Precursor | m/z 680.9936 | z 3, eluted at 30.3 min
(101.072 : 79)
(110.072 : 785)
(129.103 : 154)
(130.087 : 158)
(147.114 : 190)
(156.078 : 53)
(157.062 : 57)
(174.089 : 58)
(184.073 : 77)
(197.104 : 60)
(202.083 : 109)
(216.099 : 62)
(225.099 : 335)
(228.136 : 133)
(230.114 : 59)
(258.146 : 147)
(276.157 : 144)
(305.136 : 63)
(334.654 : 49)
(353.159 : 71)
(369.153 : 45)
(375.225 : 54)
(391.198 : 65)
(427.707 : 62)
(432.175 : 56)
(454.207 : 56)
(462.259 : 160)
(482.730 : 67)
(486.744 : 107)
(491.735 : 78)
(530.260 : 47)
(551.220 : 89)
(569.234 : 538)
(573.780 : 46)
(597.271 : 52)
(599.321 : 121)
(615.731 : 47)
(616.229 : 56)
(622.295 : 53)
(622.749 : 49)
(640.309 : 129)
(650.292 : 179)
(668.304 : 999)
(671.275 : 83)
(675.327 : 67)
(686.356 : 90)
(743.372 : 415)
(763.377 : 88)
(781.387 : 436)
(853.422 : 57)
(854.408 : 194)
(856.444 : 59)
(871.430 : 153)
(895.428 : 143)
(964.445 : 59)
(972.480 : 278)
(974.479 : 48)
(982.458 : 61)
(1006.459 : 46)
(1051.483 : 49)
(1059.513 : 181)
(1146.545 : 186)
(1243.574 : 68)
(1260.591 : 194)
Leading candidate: HSQTDVINSSTQGSHSVEK
Probability: 99%
Modified residues: none; Theoretical neutral mass: 2039.9508 Da; Precursor mass error: +4.0 ppm; Intensity explained: 91%; Bonds covered: 17 of 18; Source protein: Ptr22p (PTR22, Q59ST2); Order taken from the database: H1-S2
Labelled peaks:
(101.072 : 79) imm. Q
(110.072 : 785) imm. H
(129.103 : 154) y1-H2O
(130.087 : 158) y1-NH3
(147.114 : 190) y1
(156.078 : 53) n/a
(157.062 : 57) n/a
(174.089 : 58) NS-CO internal
(184.073 : 77) NS-H2O internal
(197.104 : 60) a2
(202.083 : 109) NS internal
(216.099 : 62) SQ internal
(225.099 : 335) b2
(228.136 : 133) IN internal
(230.114 : 59) QT internal
(258.146 : 147) y2-H2O
(276.157 : 144) y2
(305.136 : 63) n/a
(334.654 : 49) b6 2+
(353.159 : 71) b3
(369.153 : 45) GSHS internal
(375.225 : 54) y3
(391.198 : 65) b7 2+
(427.707 : 62) y8-NH3 2+
(432.175 : 56) SQTD internal
(454.207 : 56) b4
(462.259 : 160) y4
(482.730 : 67) b9-H2O 2+
(486.744 : 107) y9 2+
(491.735 : 78) b9 2+
(530.260 : 47) y10 2+
(551.220 : 89) b5-H2O
(569.234 : 538) b5
(573.780 : 46) y11 2+
(597.271 : 52) n/a
(599.321 : 121) y5
(615.731 : 47) n/a
(616.229 : 56) n/a
(622.295 : 53) n/a
(622.749 : 49) n/a
(640.309 : 129) a6
(650.292 : 179) b6-H2O
(668.304 : 999) b6
(671.275 : 83) n/a
(675.327 : 67) n/a
(686.356 : 90) y6
(743.372 : 415) y7
(763.377 : 88) b7-H2O
(781.387 : 436) b7
(853.422 : 57) y8-H2O
(854.408 : 194) y8-NH3
(856.444 : 59) n/a
(871.430 : 153) y8
(895.428 : 143) b8
(964.445 : 59) b9-H2O
(972.480 : 278) y9
(974.479 : 48) n/a
(982.458 : 61) b9
(1006.459 : 46) n/a
(1051.483 : 49) b10-H2O
(1059.513 : 181) y10
(1146.545 : 186) y11
(1243.574 : 68) n/a
(1260.591 : 194) y12

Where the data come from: Organism: Candida albicans. Experimental condition: material: isolated mitochondria; extract: FASP trypsin digest. The protease here was trypsin. Peptides were fragmented with HCD and the spectra were recorded on LTQ Orbitrap Elite.